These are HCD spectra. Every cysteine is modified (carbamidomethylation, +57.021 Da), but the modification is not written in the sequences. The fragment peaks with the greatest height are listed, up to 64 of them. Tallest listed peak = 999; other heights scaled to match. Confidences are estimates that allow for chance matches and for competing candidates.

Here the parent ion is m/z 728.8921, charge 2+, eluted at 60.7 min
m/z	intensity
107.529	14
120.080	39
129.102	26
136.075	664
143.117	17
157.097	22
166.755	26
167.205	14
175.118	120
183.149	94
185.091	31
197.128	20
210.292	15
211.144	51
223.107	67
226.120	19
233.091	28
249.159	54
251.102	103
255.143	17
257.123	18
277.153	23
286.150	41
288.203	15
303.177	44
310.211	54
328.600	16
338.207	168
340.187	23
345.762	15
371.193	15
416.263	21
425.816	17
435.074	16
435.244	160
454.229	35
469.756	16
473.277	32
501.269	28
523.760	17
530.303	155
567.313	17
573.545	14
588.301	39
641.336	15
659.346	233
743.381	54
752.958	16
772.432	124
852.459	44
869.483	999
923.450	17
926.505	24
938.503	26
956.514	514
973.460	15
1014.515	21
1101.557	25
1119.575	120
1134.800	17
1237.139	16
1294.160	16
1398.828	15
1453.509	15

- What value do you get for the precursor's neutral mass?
  The m/z less the proton mass (1.00728), all multiplied by 2, is 1455.770 Da.

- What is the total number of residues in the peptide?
  The peptide has 12 residues.

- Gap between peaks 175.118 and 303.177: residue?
  Here the gap is 128.059, a match for glutamine (Q) with its residue mass of 128.059.

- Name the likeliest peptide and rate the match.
  [Gln->pyro-Glu]-QLLYSPIENIQR (confidence 99%)

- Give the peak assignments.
  - 136.075: immonium Y
- 157.097: int SP-CO
- 175.118: y1+
- 183.149: int PI-CO
- 185.091: int SP
- 197.128: a2+
- 211.144: int PI
- 223.107: int YS-CO
- 233.091: int YS-H2O
- 249.159: int LY-CO
- 251.102: int YS
- 277.153: int LY
- 286.150: y2-NH3+
- 303.177: y2+
- 310.211: a3+
- 338.207: b3+
- 340.187: int PIE
- 416.263: y3+
- 435.244: y7++
- 454.229: int PIEN
- 469.756: y8-H2O++
- 473.277: a4+
- 501.269: b4+
- 530.303: y4+
- 567.313: int PIENI
- 588.301: b5+
- 641.336: y5-H2O+
- 659.346: y5+
- 772.432: y6+
- 852.459: y7-NH3+
- 869.483: y7+
- 938.503: y8-H2O+
- 956.514: y8+
- 1101.557: y9-H2O+
- 1119.575: y9+

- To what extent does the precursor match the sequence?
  -1.7 ppm, based on a calculated m/z of 728.8934.

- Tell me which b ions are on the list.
  b3, b4 and b5.

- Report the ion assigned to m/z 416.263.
  m/z 416.263 is identified as y3+, representing the last 3 residues (IQR), charge 1+.

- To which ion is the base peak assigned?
  The annotation at m/z 869.483 is y7+, which stands for the last 7 residues (PIENIQR), charge 1+.